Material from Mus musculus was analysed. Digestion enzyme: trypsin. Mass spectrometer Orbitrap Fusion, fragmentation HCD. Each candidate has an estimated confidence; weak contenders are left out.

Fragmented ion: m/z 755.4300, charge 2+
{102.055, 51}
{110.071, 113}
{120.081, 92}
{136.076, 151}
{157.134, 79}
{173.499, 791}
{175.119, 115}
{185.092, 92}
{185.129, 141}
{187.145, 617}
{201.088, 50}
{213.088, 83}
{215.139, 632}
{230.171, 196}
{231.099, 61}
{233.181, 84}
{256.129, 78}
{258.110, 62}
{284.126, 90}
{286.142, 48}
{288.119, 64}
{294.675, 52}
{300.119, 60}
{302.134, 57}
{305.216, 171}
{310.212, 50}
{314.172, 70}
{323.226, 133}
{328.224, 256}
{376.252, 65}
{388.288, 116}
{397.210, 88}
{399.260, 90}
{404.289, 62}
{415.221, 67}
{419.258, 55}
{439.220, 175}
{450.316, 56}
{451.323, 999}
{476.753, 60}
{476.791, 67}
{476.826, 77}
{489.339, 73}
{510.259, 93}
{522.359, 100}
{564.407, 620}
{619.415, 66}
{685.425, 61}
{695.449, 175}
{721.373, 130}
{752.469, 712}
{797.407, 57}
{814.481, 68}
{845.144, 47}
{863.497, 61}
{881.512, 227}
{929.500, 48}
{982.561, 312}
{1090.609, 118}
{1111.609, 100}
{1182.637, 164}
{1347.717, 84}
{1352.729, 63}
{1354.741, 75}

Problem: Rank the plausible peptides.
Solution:
1) TILAETEGMLK[+304.2071] (prob. 99%)

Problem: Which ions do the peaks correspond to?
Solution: y1 (451.32) | y4 (752.47) | b2 (215.14) | y2 (564.41) | a2 (187.15) | y6 (982.56) | b3 (328.22) | y5 (881.51) | y3 (695.45) | cleaved tag (305.22) | y8 (1182.64) | int(LA) (185.13) | y7 (1111.61) | int(AET-H2O) (284.13) | b4 (399.26) | int(ET-H2O) (213.09) | int(LA-CO) (157.13) | int(LAE) (314.17) | int(LAET) (415.22) | int(TEG) (288.12) | int(ET) (231.10) | y5-H2O (863.50) | int(AET) (302.13) | b8-H2O (797.41) | imm(E) (102.06) | int(AE) (201.09) | b3-H2O (310.21)

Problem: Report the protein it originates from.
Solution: Ribosome-binding protein 1 (Rrbp1, Q99PL5), residues 1332 to 1342.

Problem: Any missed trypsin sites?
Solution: It has none.

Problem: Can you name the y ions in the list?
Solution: y1, y2, y3, y4, y5, y6, y7 and y8.

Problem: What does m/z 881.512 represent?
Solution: The ion y5 gives the peak at m/z 881.512; it corresponds to the last 5 residues (EGMLK), charge 1+.